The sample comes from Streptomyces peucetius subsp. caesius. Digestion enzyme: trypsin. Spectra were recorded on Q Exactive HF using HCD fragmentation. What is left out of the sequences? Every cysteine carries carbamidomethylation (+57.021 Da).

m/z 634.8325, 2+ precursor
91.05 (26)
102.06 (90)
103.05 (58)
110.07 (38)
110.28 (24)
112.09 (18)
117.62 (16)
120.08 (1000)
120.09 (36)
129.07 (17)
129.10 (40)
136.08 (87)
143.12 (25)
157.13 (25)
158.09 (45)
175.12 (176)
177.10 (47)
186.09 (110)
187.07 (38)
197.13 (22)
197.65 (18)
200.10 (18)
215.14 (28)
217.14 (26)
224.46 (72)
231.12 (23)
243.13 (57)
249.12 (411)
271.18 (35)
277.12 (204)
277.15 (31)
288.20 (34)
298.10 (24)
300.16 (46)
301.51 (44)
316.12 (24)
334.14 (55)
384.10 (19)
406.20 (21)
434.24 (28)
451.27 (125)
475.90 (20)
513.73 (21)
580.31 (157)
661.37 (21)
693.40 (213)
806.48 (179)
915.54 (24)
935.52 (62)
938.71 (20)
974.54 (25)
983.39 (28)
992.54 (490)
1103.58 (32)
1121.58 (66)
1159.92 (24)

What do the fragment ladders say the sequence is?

Precursor (2+) at m/z 634.8325: neutral mass 1267.650 Da.

y fragments, read from the C-terminus, starting with one water and one proton (19.018):
y1 175.12: +156.10 = R
y2 288.20: +113.08 = L/I
y3 451.27: +163.07 = Y
y4 580.31: +129.04 = E
y5 693.40: +113.09 = L/I
y6 806.48: +113.08 = L/I
y7 935.52: +129.04 = E
y8 992.54: +57.02 = G
y9 1121.58: +129.04 = E
Remainder from the last y ion to MH+: 147.08 = F

The b series goes from the N-terminus, and its starting value is a proton (1.007):
b2 277.12: +276.11 = a gap that fits E + F (order open)
b3 334.14: +57.02 = G

The match is the peptide FEGELLEYLR. Its calculated mass is 1267.645 Da. Telling L from I takes more than these masses.

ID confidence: very strong
Fragment annotation:
| m/z | ion |
|---|---|
| 102.06 | E immonium |
| 112.09 | R-NH3 immonium |
| 120.08 | F immonium |
| 136.08 | Y immonium |
| 158.09 | y(1)-NH3 |
| 175.12 | y(1) |
| 187.07 | internal EG |
| 215.14 | internal EL-CO |
| 243.13 | internal EL |
| 249.12 | a(2) |
| 271.18 | y(2)-NH3 |
| 277.12 | b(2) |
| 288.20 | y(2) |
| 298.10 | internal EGE-H2O |
| 300.16 | internal GEL |
| 316.12 | internal EGE |
| 334.14 | b(3) |
| 434.24 | y(3)-NH3 |
| 451.27 | y(3) |
| 580.31 | y(4) |
| 693.40 | y(5) |
| 806.48 | y(6) |
| 935.52 | y(7) |
| 992.54 | y(8) |
| 1103.58 | y(9)-H2O |
| 1121.58 | y(9) |